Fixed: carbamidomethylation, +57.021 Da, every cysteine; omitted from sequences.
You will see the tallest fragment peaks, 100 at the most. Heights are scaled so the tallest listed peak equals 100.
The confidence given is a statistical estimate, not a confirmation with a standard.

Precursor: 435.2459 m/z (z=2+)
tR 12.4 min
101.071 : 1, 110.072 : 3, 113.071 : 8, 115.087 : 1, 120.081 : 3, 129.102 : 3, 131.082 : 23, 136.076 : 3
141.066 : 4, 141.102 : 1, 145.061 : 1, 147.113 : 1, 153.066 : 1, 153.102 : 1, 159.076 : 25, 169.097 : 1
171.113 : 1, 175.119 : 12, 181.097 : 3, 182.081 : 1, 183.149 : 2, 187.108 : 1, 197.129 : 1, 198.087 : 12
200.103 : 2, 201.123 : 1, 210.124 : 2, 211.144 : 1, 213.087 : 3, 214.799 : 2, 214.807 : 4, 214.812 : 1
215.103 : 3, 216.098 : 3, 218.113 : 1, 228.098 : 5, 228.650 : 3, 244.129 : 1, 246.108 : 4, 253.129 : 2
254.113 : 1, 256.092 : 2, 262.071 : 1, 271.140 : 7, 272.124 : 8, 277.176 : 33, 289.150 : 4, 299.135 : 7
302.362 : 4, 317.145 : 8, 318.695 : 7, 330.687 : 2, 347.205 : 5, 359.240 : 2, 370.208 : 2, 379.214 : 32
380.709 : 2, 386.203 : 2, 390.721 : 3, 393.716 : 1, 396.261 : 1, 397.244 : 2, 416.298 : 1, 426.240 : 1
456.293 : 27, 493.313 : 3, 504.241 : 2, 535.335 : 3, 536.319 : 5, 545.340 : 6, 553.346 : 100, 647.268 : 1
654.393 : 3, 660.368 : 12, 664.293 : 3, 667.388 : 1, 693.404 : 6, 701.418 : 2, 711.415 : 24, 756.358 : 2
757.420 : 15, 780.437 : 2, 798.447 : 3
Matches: {"ASGTPPALR": 0.99}
PTMs: none | Monoisotopic mass: 868.4767 Da | Error: +0.7 ppm | Intensity explained: 65% | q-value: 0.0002 | Precursor neutral mass: 868.477 Da | Residues the ladder does not order: A7-L8
Assignments: 131.08 -> a2, 141.07 -> b2-H2O, 141.10 -> int. PA-CO, 145.06 -> int. SG, 159.08 -> b2, 169.10 -> int. PA, 175.12 -> y1, 198.09 -> b3-H2O, 216.10 -> b3, 228.10 -> int. SGT-H2O, 228.65 -> y4^2, 246.11 -> int. SGT, 277.18 -> y5^2, 289.15 -> a4, 299.14 -> b4-H2O, 317.15 -> b4, 318.70 -> y6-H2O^2, 347.21 -> y7-H2O^2, 359.24 -> y3, 390.72 -> y8-H2O^2, 426.24 -> parent-H2O^2, 456.29 -> y4, 536.32 -> y5-NH3, 553.35 -> y5, 654.39 -> y6, 693.40 -> y7-H2O, 711.42 -> y7, 780.44 -> y8-H2O, 798.45 -> y8

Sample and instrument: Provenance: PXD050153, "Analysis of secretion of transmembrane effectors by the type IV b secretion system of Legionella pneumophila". Source species: Legionella pneumophila. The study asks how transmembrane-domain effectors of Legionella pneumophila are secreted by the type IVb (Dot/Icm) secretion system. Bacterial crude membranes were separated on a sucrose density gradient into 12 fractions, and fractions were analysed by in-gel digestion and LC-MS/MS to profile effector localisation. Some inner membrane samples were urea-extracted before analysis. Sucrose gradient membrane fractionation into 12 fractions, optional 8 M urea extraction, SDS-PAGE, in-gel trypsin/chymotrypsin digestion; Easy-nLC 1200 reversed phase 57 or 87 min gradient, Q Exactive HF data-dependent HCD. Cleavage enzyme: trypsin. The fragmentation method was HCD.